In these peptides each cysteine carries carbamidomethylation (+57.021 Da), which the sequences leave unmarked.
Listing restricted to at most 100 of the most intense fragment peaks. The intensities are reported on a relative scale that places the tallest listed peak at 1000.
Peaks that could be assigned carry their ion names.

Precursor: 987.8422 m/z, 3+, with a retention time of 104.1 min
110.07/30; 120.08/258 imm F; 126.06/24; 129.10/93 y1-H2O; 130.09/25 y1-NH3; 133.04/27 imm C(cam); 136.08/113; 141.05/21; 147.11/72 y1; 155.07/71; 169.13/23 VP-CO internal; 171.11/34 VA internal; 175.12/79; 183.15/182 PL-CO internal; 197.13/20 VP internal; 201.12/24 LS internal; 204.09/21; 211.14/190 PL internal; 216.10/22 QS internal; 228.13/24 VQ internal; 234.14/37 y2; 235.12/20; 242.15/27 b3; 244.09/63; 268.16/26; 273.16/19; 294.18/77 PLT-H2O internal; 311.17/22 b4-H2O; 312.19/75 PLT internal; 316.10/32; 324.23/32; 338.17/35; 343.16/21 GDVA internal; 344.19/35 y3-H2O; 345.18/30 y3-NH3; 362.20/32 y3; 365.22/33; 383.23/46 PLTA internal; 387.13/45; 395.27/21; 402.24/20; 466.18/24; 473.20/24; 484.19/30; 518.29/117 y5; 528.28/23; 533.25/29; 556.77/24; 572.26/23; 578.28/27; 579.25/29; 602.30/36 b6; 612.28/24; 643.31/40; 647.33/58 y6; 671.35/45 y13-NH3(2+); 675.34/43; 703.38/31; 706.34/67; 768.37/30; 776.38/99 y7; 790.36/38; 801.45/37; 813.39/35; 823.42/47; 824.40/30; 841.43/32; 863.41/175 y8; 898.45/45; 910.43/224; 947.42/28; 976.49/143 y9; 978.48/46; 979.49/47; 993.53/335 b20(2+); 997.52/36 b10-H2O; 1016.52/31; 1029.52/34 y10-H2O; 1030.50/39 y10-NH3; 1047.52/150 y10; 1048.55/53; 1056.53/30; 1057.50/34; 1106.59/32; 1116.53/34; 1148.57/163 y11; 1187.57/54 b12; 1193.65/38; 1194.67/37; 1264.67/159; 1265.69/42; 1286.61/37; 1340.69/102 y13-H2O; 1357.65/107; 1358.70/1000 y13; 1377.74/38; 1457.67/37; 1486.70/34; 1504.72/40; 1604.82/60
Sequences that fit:
1. GALSCLLDGKGDVAFVPLTALSEEGVQSK 99%
Modifications: only the fixed ones; Elemental formula: C129H213N33O44S; Theoretical neutral mass: 2960.5165 Da; Precursor mass error: -4.0 ppm; Backbone bonds with an ion: 14 of 28; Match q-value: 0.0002; From protein: Transferrin (Tsf1, Q86PH6); Neutral mass: 2960.505 Da

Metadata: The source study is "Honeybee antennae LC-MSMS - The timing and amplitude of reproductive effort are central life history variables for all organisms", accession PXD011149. The biological source of the sample is Apis mellifera. Nurse bee antennae homogenized in liquid nitrogen, urea/thiourea/CHAPS lysis, trypsin digestion, high pH reversed-phase fractionation into 7 fractions; nano-LC-MS/MS on Q Exactive HF with EASY-nLC 1200; label-free quantification in PEAKS. For digestion, trypsin was used.